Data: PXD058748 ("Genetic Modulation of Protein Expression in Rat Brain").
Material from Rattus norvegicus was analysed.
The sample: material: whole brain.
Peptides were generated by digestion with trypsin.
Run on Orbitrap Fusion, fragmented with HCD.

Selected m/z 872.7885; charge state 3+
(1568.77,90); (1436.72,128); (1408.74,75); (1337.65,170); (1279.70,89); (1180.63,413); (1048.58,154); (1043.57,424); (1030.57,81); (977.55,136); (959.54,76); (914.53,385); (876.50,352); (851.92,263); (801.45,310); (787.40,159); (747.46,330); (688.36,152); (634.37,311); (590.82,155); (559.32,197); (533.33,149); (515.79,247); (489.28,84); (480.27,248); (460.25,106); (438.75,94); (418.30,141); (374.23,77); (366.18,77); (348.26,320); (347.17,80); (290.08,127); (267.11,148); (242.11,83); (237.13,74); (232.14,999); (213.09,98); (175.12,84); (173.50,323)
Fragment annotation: 175.12 y(1) +R | 232.14 y(2) +G | 347.17 y(3) +D | 460.25 y(4) +L | 559.32 y(5) +V | 688.36 y(6) +E | 801.45 y(7) +L | 914.53 y(8) +I | 1043.57 y(9) +E | 1180.63 y(10) +H | 590.82 y(10)^2+ | 1279.70 y(11) +V | 1408.74 y(12) +E | 1568.77 y(13) +C(cam) | 418.30 b(1) +(tmtpro)-L | 533.33 b(2) +D | 634.37 b(3) +T | 747.46 b(4) +L | 876.50 b(5) +E | 977.55 b(6) +T | 1048.58 b(7) +A | 1337.65 b(9) +C(cam)E | 1436.72 b(10) +V | 787.40 b(11)^2+ +H | 851.92 b(12)^2+ +E | 959.54 b(6)-H2O | 1030.57 b(7)-H2O | 237.13 int(VH) | 267.11 int(HE) | 290.08 int(C(cam)E) | 366.18 int(EVH)
Candidate peptides:
  (tmtpro)-LDTLETAC(cam)EVHEILEVLDGR (99%)
Modified residues: a TMTpro tag on the N-terminus and carbamidomethylation on C8; Molecular formula: C106[13C]7H187N27[15N]2O39S; Matched intensity: 80%; From protein: Coiled-coil and C2 domain-containing protein 1A (Cc2d1a, Q66HA5); Protein positions: 749-768; Protein's organism: Rattus norvegicus; Neutral mass: 2615.344 Da